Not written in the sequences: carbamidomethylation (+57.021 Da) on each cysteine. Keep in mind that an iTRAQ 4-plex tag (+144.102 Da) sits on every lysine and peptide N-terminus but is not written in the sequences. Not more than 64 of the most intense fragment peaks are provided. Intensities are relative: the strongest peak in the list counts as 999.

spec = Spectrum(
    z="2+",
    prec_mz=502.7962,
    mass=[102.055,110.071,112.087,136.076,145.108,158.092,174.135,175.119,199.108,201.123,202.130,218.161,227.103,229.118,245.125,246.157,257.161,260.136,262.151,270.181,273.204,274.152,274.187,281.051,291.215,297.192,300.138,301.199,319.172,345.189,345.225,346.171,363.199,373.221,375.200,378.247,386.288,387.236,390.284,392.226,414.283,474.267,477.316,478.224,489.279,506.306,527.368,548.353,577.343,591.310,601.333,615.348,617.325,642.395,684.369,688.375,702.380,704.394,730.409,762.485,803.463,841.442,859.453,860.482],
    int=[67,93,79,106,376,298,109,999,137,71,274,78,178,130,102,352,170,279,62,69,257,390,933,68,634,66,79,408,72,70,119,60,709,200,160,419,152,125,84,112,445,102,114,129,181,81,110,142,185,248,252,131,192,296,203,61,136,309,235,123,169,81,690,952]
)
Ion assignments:
- 175.12: y_1
- 262.15: y_2
- 363.20: y_3
- 478.22: y_4
- 591.31: y_5
- 704.39: y_6
- 803.46: y_7
- 202.13: b_1
- 301.20: b_2
- 414.28: b_3
- 527.37: b_4
- 642.40: b_5
- 158.09: y_1-NH3
- 245.13: y_2-NH3
- 345.19: y_3-H2O
- 346.17: y_3-NH3
- 174.14: a_1
- 273.20: a_2
- 386.29: a_3
- 112.09: imm(R-NH3)
- 145.11: tag ion
Best hit: GVLLDTSR 0.99
Share of listed intensity explained: 38% | Backbone bonds with an ion: 7 of 7 | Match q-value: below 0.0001 | Source protein: Beta-hexosaminidase subunit alpha (Hexa, P29416) | Residues: 171-178

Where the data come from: Origin (species): Mus musculus. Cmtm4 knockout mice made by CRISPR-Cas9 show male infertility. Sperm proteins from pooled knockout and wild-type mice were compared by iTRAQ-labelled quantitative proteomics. Sample details: material: sperm; itraq mix: Cmtm4 knockout and wild type. Digestion was done with trypsin. The data come from Q Exactive.